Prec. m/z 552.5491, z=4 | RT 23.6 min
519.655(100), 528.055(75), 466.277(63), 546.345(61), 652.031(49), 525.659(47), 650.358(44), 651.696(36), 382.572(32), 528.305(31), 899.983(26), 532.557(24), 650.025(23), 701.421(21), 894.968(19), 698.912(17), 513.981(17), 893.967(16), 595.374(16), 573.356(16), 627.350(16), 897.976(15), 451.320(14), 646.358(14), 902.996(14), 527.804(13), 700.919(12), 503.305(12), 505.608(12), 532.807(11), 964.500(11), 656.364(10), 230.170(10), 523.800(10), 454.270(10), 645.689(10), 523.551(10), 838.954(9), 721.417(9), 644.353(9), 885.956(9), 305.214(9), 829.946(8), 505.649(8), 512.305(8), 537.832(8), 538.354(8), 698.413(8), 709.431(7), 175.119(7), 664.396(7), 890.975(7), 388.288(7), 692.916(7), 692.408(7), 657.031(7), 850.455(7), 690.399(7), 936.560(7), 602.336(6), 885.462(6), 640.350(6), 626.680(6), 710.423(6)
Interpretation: [TMTpro]-RK[TMTpro]HDNEGS[Phospho]GSK[TMTpro], 98%
Formula: C71[13C]21H155N22[15N]6O31P
Monoisotopic mass: 2206.1677 Da
Explained intensity: 21%
Cleavages seen: 4 of 10
Protein match: X-ray repair cross-complementing protein 6 (XRCC6, P12956)
Fragment annotation: tag ion = 305.21, b4+++ = 382.57, y1 = 451.32, prec-H3PO4++++ = 528.06, prec-H3PO4++++ isotope = 528.31, y2 = 538.35, b4++ = 573.36, y3 = 595.37, y4-H3PO4 = 664.40, y5-H3PO4 = 721.42, b10-H3PO4++ = 829.95, y6-H3PO4 = 850.46, y7-H3PO4 = 964.50

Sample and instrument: Biological source: Homo sapiens. The study asks how 3D spheroid culture, which mimics malignant peritoneal effusion, changes the proteome and phosphoproteome of high grade endometrial carcinoma cells, and whether the kinase MAPK14 (p38a) is needed for these changes. Wild type and MAPK14 knockout HEC-50B cells were grown as 2D monolayers or 3D spheroids for 12 days in biological triplicate, then TMTpro 16plex labelled and pooled. These runs are the phosphopeptide-enriched fractions of the pooled plex. Digestion: trypsin. Acquisition: HCD on Orbitrap Exploris 480.